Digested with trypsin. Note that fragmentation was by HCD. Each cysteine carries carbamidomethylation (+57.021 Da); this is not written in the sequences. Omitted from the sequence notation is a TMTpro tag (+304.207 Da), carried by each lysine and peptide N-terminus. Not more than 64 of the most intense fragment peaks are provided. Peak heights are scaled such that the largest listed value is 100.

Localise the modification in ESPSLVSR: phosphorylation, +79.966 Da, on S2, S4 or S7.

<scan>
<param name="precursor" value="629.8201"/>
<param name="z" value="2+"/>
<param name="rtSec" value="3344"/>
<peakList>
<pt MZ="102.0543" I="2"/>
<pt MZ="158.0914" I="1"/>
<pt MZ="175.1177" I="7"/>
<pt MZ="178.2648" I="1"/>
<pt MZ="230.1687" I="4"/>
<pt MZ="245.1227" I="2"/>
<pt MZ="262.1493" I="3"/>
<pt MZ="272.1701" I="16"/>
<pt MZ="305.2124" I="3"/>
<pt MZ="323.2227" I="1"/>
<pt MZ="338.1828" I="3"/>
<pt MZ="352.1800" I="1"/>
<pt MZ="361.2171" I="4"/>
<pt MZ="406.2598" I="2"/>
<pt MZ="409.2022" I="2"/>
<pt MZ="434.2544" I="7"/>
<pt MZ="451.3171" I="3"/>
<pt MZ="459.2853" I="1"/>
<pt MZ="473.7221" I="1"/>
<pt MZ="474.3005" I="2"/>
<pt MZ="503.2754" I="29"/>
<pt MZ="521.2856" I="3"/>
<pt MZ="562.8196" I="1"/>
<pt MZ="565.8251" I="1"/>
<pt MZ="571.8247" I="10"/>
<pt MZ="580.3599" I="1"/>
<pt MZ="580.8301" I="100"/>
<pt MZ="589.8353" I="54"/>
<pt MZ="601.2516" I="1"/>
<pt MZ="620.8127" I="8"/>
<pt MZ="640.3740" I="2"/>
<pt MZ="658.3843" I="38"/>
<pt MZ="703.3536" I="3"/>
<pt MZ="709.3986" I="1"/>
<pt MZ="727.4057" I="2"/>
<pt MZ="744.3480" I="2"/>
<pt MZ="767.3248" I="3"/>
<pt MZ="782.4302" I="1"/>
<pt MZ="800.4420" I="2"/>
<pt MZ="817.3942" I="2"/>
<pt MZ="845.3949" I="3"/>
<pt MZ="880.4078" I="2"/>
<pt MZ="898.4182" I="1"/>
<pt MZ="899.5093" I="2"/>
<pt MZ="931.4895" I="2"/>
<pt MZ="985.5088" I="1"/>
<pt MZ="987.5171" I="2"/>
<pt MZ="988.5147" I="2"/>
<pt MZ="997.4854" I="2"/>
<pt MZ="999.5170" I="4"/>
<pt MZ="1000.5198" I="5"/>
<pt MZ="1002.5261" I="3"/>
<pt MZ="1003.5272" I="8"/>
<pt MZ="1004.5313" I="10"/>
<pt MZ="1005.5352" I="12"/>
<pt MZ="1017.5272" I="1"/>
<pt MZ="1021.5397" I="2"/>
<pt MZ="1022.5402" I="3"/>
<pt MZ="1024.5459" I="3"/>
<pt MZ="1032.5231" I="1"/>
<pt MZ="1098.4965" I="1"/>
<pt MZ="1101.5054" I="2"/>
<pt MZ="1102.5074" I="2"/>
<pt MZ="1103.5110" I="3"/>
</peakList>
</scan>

The site is S2, that is, ES(+79.97)PSLVSR. The signal assigned to b2 at 601.2516 and y6 at 658.3843 is compatible with S2 and not with S4. ion(s): y2 at 262.1493, y3 at 361.2171 and y6 at 658.3843 | fits: S2 | does not fit: S7.

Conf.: confident, 99%
What each peak is: 102.0543 = E immonium, 158.0914 = y1-17, 175.1177 = y1, 245.1227 = y2-17, 262.1493 = y2, 305.2124 = whole tag, 361.2171 = y3, 406.2598 = a1, 434.2544 = b1, 474.3005 = y4, 503.2754 = b2-98, 580.8301 = prec-98^2+, 601.2516 = b2, 620.8127 = prec-18^2+, 640.3740 = y6-18, 658.3843 = y6, 727.4057 = y7-98, 767.3248 = b4-18, 800.4420 = b5-98, 880.4078 = b5-18, 898.4182 = b5, 899.5093 = b6-98, 997.4854 = b6